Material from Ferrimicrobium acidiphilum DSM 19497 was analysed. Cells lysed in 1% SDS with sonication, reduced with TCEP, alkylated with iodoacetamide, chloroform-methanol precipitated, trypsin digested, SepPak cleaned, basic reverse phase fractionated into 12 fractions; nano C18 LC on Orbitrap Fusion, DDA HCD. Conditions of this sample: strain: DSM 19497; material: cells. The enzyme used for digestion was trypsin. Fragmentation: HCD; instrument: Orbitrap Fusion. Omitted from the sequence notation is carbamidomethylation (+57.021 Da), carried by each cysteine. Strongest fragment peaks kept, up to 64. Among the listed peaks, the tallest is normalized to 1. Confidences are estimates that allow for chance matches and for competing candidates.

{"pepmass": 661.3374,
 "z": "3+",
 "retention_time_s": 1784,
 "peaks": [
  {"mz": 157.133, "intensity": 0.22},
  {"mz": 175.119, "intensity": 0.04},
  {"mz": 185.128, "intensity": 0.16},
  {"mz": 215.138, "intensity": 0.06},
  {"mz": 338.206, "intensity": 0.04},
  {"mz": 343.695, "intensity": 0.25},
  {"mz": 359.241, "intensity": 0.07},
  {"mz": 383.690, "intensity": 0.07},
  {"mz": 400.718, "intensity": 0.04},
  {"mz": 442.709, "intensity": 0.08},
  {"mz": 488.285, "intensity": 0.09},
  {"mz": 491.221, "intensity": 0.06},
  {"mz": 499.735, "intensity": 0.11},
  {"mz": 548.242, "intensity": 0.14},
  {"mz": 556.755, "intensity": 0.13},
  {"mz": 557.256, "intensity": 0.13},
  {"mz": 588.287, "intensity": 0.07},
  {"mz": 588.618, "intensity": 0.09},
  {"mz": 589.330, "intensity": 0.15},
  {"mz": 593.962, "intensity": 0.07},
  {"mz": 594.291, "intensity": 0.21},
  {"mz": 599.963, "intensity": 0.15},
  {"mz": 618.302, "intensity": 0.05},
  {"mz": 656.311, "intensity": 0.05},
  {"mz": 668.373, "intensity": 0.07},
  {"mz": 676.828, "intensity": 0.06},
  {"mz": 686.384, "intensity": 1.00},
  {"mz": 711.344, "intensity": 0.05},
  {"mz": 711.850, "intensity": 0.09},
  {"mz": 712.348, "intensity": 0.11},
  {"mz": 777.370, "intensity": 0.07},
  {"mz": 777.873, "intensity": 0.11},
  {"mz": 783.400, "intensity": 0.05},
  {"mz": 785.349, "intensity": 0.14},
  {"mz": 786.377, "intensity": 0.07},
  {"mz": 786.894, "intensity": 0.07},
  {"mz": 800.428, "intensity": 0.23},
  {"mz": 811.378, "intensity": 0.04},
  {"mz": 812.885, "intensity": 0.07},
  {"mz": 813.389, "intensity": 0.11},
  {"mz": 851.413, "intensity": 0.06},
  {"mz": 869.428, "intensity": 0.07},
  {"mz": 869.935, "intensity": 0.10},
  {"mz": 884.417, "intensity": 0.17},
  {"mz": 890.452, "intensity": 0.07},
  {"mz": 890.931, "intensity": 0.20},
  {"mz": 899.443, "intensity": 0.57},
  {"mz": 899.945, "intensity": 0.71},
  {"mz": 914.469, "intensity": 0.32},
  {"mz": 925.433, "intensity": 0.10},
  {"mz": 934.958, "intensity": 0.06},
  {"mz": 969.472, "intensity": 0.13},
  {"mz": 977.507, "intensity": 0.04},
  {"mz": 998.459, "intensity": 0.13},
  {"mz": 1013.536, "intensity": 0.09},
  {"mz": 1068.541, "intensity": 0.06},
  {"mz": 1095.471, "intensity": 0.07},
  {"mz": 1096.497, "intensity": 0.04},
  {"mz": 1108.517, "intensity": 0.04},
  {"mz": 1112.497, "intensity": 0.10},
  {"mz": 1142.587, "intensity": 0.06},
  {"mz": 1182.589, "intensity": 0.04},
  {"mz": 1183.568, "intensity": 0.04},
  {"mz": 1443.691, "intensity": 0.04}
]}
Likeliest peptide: LAPQ(+0.98)KDWEVNNPTELAR, 80%
Precursor neutral mass: 1980.990 Da
Peaks accounted for: y1 (175.119) | y3 (359.241) | y4 (488.285) | y5 (589.330) | y6 (686.384) | y6++ (343.695) | y7 (800.428) | y7++ (400.718) | y8 (914.469) | y9 (1013.536) | y10 (1142.587) | y12 (1443.691) | y15++ (899.443) | y15+++ (599.963) | y16++ (934.958) | b2 (185.128) | b8 (969.472) | b9 (1068.541) | b10 (1182.589) | y6-H2O (668.373) | y7-NH3 (783.400) | y11-NH3++ (656.311) | y13-NH3++ (777.873) | y15-H2O++ (890.452) | y15-NH3++ (890.931) | a2 (157.133) | internal PQ(+0.98)KDWE (785.349) | y15++ isotope (899.945)